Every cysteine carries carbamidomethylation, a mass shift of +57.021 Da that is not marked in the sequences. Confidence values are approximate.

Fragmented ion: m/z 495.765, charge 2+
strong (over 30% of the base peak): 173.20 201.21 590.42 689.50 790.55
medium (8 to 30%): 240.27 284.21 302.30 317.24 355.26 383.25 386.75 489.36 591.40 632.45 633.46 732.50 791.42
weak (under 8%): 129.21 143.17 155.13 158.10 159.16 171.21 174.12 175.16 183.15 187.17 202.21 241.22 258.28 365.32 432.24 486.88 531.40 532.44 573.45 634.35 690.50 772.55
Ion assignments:
y1 +R: 175.16
y3 +AA: 317.24
y4 +D: 432.24
y5 +G: 489.36
y6 +T: 590.42
y7 +V: 689.50
y8 +T: 790.55
b2 +SL: 201.21
b3 +T: 302.30
y6-NH3: 573.45
y8-H2O: 772.55
b2-H2O: 183.15
b3-H2O: 284.21
b4-H2O: 383.25
a2: 173.20
a6: 531.40
p-H2O^2: 486.88
y6+i: 591.40
y7+i: 690.50
y8+i: 791.42
Shortlist:
1) SLTVTGDAAR | almost certain, 99%
PTMs: none
Elemental formula: C40H71N13O16
Share of listed intensity explained: 81%
Bonds covered: 7 of 9
Protein match: Integrase, putative (DR_0513, Q9RX02)
Taxon: Deinococcus radiodurans

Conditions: Protein digestion was performed with trypsin. Fragmentation used: HCD. Fragments were measured at unit resolution, so match them within 0.5 m/z.